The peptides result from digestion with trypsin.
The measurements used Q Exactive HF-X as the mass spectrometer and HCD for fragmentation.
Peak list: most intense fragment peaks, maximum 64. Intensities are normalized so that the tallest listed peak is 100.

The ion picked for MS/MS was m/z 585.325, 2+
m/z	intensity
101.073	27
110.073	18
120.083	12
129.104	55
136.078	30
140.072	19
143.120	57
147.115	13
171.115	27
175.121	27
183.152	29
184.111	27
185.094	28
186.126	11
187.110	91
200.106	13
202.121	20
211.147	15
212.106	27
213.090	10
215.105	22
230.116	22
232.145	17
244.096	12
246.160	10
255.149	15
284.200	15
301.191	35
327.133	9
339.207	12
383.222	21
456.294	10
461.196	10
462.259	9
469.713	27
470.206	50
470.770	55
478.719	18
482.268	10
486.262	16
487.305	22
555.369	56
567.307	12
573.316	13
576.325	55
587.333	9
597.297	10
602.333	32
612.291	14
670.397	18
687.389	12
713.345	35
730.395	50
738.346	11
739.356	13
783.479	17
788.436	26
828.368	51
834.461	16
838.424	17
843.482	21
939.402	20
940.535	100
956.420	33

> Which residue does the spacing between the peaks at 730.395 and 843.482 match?
The spacing of 113.087 matches leucine or isoleucine (L/I), whose residue mass is 113.084.

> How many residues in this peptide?
It has 10 residues.

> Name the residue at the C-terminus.
That is arginine (R).

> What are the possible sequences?
1) QTPLQDVNVR	almost certain, 99%

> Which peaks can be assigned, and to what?
m/z 175.121: y1 +R
m/z 487.305: y4 +VNV
m/z 602.333: y5 +D
m/z 730.395: y6 +Q
m/z 843.482: y7 +L
m/z 940.535: y8 +P
m/z 470.770: y8 2+
m/z 230.116: b2 +QT
m/z 462.259: y8-NH3 2+
m/z 212.106: b2-H2O
m/z 213.090: b2-NH3
m/z 101.073: a1
m/z 202.121: a2
m/z 576.325: prec-H2O 2+
m/z 339.207: internal PLQ